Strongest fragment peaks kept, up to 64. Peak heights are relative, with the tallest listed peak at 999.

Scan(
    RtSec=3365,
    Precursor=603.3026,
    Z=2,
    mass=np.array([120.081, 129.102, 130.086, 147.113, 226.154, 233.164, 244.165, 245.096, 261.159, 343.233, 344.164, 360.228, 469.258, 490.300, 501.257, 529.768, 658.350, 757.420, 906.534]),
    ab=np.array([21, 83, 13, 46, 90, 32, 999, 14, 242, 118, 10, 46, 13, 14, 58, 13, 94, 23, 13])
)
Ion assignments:
ion	m/z
imm. F	120.08
y1-18	129.10
y1-17	130.09
y1	147.11
y10-64^2	469.26
y10^2	501.26
y11^2	529.77
y7	658.35
y8	757.42
Best hit: FGPM(ox)VPNGGSVK
Match probability: 90%
Other contenders: none found
PTMs: oxidation on M4 | Chemical formula: C53H84N14O16S | Precursor error: -0.3 ppm | Intensity explained: 19% | Backbone bonds with an ion: 5 of 11 | Source protein: Bet v I/Major latex protein domain-containing protein (AXG93_4776s1200, A0A176VV36) | Protein positions: 56-67 | Observed mass: 1204.591 Da | Stretches of unproven order: P3-M4, P6-V11

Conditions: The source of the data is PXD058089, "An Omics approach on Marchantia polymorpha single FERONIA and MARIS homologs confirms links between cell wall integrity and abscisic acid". Species sampled: Marchantia polymorpha. Sample details: run type: fraction series; material: thallus with rhizoids; pooled conditions: Tak-1, Tak-2, Mpfer-1, Mpmri-1; extract: strong cation exchange fractionation; fraction: SCX fraction 7. Enzyme used for proteolysis: trypsin. MS instrument: Q Exactive Plus | fragmentation: HCD.